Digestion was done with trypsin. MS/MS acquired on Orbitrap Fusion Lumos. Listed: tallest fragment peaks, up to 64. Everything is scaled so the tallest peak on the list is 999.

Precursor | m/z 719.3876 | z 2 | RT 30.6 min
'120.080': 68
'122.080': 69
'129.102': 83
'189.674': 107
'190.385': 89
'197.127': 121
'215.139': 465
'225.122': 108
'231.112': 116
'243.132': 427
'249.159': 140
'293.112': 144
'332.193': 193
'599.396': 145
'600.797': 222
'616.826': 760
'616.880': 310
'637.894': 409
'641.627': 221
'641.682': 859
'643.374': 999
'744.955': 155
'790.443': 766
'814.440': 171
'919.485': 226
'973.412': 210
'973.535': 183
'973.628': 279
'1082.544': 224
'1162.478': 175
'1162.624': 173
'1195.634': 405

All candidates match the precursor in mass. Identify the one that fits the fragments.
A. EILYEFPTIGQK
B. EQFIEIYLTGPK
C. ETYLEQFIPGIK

A fits best.

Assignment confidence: almost certain
Peak annotations:
- imm. F, 120.080
- y1-H2O, 129.102
- a2, 215.139
- b2-H2O, 225.122
- b2, 243.132
- int YE, 293.112
- y3, 332.193
- y6, 643.374
- y7, 790.443
- y8, 919.485
- y9, 1082.544
- y10, 1195.634